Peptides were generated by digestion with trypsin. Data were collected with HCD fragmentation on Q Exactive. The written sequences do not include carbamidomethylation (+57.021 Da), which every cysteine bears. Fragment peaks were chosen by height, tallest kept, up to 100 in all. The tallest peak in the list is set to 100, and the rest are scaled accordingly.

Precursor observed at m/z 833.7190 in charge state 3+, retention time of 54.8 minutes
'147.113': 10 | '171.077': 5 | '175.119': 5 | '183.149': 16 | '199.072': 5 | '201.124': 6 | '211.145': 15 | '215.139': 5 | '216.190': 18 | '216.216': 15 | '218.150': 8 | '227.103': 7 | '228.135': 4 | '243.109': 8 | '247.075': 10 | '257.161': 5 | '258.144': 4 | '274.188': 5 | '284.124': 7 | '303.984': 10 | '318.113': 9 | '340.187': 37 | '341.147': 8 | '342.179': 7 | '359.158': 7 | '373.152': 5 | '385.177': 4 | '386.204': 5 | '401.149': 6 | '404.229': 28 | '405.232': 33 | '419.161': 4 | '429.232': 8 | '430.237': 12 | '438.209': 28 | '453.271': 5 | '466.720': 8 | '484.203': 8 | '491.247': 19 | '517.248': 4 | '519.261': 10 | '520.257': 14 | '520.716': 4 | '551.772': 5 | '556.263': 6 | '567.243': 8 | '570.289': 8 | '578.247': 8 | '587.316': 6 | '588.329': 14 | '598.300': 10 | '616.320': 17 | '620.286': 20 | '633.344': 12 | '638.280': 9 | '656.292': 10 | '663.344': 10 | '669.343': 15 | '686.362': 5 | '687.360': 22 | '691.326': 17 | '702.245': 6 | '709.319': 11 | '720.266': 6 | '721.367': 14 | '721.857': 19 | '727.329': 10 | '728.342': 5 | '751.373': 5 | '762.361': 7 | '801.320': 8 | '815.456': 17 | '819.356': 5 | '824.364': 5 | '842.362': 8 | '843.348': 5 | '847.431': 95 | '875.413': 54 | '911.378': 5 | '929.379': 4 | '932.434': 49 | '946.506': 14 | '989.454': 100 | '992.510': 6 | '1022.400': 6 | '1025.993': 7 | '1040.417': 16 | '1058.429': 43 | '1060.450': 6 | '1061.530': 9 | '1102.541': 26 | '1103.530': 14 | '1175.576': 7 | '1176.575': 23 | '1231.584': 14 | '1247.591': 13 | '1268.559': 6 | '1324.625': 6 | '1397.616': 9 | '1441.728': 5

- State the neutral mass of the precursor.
  Taking the proton mass 1.00728 off the m/z and then multiplying by 3 gives 2498.135 Da.

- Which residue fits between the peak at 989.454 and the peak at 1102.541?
  A difference of 113.087 is observed; it matches leucine or isoleucine (L/I), residue mass 113.084.

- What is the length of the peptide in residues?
  A total of 25 residues.

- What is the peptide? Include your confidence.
  * ETAGPEAADSEPLELGGP[+15.9949]AAESEQK (90%)

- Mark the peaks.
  {"147.113": "y1", "491.247": "y4", "620.286": "y5", "691.326": "y6", "762.361": "y7", "875.413": "y8", "438.209": "y8 2+", "932.434": "y9", "466.720": "y9 2+", "989.454": "y10", "1102.541": "y11", "551.772": "y11 2+", "1231.584": "y12", "1441.728": "y14", "721.367": "y14 2+", "359.158": "b4", "656.292": "b7", "727.329": "b8", "842.362": "b9", "929.379": "b10", "1058.429": "b11", "1268.559": "b13", "1397.616": "b14", "257.161": "y2-H2O", "258.144": "y2-NH3", "386.204": "y3-H2O", "284.124": "b3-H2O", "341.147": "b4-H2O", "567.243": "b6-H2O", "638.280": "b7-H2O", "709.319": "b8-H2O", "911.378": "b10-H2O", "1040.417": "b11-H2O", "171.077": "internal GP[+15.9949]", "183.149": "internal PL-CO", "211.145": "internal PL", "227.103": "internal PE", "228.135": "internal LGG", "340.187": "internal EPL", "453.271": "internal PLEL", "484.203": "internal PEAAD"}

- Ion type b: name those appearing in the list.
  b4, b7, b8, b9, b10, b11, b13 and b14.